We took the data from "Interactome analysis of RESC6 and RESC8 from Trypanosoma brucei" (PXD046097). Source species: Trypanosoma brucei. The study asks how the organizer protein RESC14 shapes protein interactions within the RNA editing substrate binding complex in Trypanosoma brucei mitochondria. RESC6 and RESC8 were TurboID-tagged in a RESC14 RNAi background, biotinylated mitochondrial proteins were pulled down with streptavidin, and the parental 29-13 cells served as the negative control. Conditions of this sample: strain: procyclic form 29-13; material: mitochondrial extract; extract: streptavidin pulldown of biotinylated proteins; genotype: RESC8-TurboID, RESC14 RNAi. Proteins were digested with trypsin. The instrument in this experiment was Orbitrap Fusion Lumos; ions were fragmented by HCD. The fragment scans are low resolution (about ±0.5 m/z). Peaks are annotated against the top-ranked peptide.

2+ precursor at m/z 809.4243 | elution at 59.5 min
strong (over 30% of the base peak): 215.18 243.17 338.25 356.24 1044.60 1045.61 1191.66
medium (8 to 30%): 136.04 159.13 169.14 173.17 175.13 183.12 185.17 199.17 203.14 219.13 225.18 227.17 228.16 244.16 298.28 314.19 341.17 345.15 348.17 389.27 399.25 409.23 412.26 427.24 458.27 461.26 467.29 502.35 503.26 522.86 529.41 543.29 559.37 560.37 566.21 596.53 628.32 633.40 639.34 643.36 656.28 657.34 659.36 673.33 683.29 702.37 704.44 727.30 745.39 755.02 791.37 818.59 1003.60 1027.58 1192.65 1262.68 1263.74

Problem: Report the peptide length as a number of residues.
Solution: Length: 14 residues.

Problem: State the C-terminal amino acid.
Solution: K = lysine.

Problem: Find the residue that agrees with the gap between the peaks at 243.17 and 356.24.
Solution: A gap of 113.07 fits leucine or isoleucine (L/I), residue mass 113.08.

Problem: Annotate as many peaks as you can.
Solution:
389.27 → y3+ +QNK
502.35 → y4+ +L
633.40 → y5+ +M
704.44 → y6+ +A
818.59 → y7+ +N
1044.60 → y9+ +PE
522.86 → y9++
1191.66 → y10+ +F
596.53 → y10++
1262.68 → y11+ +A
243.17 → b2+ +EL
356.24 → b3+ +L
427.24 → b4+ +A
1027.58 → y9-NH3+
225.18 → b2-H2O+
338.25 → b3-H2O+
409.23 → b4-H2O+
215.18 → a2+
399.25 → a4+
643.36 → a6+
1045.61 → y9+ isotope
1192.65 → y10+ isotope
1263.74 → y11+ isotope

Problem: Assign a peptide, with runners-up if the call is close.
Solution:
#1 ELLAFPENAMLQNK - 99%

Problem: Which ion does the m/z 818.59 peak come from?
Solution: m/z 818.59 = y7+; the last 7 residues (NAMLQNK), charge 1+.

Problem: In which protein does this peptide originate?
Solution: Uncharacterized protein (Tb09.211.1880, Q38DW6), residues 497 to 510.